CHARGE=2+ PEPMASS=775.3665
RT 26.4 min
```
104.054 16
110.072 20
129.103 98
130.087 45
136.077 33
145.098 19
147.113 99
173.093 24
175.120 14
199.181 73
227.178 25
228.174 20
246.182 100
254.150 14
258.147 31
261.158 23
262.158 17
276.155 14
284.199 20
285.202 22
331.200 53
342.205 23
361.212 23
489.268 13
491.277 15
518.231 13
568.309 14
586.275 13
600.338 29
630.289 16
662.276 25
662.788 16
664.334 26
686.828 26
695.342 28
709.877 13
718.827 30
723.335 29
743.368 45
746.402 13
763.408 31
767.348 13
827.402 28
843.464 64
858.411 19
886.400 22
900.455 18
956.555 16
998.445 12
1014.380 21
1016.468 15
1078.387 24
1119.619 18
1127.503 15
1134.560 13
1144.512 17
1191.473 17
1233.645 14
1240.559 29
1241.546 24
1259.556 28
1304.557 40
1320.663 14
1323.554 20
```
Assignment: ILDEDHYGM(ox)VDVK
Confidence: near certain
Also possible: n/a
Molecular formula: C67H104N16O24S
Error: +3.5 ppm
Share of listed intensity explained: 60%
Bonds covered: 9 of 12
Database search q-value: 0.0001
Organism: Saccharomyces cerevisiae
Neutral mass: 1548.718 Da
Peak labels: y2 = 246.182 | y1 = 147.113 | y1-H2O = 129.103 | a2 = 199.181 | precursor-CH4SO++ = 743.368 | y1-NH3 = 130.087 | b11 = 1304.557 | Y immonium = 136.077 | y7-CH4SO = 763.408 | y12++ = 718.827 | b11-CH4SO = 1240.559 | b6 = 723.335 | y6-CH4SO = 600.338 | a6 = 695.342 | y11-CH4SO = 1259.556 | y7 = 827.402 | y6 = 664.334 | y12-CH4SO++ = 686.828 | b2 = 227.178 | y11++ = 662.276 | b3 = 342.205 | y3 = 361.212 | b7 = 886.400 | y11 = 1323.554 | y2-H2O = 228.174 | H immonium = 110.072 | M immonium = 104.054 | y11-CH4SO++ = 630.289 | b5 = 586.275

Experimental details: Source species: Saccharomyces cerevisiae. The protease here was trypsin. The peptide ions were fragmented by HCD.